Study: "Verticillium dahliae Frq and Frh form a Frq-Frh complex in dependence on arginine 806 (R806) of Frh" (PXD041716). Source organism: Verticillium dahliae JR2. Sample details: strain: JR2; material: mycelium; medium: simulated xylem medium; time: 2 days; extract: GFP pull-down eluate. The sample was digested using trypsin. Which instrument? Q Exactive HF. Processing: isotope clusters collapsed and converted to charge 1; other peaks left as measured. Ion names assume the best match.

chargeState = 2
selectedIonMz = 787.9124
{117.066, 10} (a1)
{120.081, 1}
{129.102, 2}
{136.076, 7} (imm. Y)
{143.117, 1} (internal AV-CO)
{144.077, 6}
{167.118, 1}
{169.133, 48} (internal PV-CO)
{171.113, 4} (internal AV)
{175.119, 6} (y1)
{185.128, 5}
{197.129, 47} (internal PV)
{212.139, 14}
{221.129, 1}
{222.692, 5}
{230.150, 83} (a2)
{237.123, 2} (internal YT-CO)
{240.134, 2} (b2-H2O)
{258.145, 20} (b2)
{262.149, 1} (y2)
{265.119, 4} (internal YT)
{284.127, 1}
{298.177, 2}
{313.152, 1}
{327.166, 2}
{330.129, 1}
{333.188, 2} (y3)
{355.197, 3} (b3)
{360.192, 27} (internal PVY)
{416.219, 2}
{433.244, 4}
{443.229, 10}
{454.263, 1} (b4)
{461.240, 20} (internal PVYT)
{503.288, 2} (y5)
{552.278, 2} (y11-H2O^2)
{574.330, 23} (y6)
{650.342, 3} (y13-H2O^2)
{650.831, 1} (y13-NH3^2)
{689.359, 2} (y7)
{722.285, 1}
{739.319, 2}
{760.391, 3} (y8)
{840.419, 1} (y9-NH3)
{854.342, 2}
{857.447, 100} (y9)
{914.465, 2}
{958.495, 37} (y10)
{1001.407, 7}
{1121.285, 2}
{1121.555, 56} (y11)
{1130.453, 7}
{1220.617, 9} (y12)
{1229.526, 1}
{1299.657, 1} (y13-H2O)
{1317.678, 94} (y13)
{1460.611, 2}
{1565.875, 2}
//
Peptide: (+57.02)-SLPVYTPADAAVASR
Est. probability: 65%
Precursor neutral mass: 1573.810 Da